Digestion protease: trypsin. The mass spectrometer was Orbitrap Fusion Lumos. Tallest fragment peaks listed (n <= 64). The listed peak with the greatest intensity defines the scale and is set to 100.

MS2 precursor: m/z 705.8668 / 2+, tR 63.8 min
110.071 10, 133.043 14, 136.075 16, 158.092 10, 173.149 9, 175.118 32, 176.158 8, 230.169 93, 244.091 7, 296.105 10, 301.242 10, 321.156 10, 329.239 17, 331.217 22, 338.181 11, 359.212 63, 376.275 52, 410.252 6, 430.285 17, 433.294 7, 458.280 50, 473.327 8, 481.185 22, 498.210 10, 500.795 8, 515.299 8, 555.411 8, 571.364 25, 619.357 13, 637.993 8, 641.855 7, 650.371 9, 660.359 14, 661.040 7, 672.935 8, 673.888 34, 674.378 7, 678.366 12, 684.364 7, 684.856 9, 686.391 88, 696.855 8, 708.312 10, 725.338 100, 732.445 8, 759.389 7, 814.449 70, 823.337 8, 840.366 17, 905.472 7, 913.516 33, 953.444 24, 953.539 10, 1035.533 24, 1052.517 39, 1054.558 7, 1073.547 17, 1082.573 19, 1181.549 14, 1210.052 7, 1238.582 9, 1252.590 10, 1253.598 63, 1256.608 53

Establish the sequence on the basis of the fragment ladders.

Since the precursor at m/z 705.8668 has charge 2+, its neutral mass is 1409.719 Da.

y series from the C-terminal end, starting value H2O + H+ (19.018):
y1 175.118: +156.100 = R
y2 338.181: +163.063 = Y
y3 498.210: +160.029 = C(+57.02)
y5 725.338: +227.128 = a gap that may be A + R, or L/I + N, or Q + V (this step gives no order)
y6 840.366: +115.028 = D
y7 953.444: +113.078 = L/I
y8 1052.517: +99.073 = V
MH+ - last y ion: 358.21 = E with the terminal +229.16

Series: b; read from: N-terminus; start: a proton (1.007):
b1 359.212: +358.205 = E with the terminal +229.16
b2 458.280: +99.068 = V
b3 571.364: +113.084 = L/I
b4 686.391: +115.027 = D
b5 814.449: +128.058 = Q
b6 913.516: +99.067 = V
b7 1073.547: +160.031 = C(+57.02)
Gap between the last b ion and the whole peptide (MH+, less water): 319.17 = a gap that may be R + Y (this step gives no order)

Match = [TMT6plex]-EVLDQVC[Carbamidomethyl]YR, mass (calc.) = 1409.718 Da. Note that the steps do not separate L from I.

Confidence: 0.99
Annotated peaks: {"imm. C(cam)": 133.043, "imm. Y": 136.075, "y1-NH3": 158.092, "y1": 175.118, "cleaved tag": 230.169, "DQ internal": 244.091, "y2-NH3": 321.156, "a1": 331.217, "y2": 338.181, "b1": 359.212, "a2": 430.285, "b2": 458.280, "y3-NH3": 481.185, "y3": 498.210, "b3": 571.364, "b4": 686.391, "parent-H2O++": 696.855, "y5-NH3": 708.312, "y5": 725.338, "b5": 814.449, "y6-NH3": 823.337, "y6": 840.366, "b6": 913.516, "y7": 953.444, "y8": 1052.517, "b7": 1073.547}
Probably co-isolated: [TMT6plex]-VEGYIQDK[TMT6plex]/2 at m/z 705.40, with y1 376.275, b3 515.299, y3 619.357, b4 678.366, y4 732.445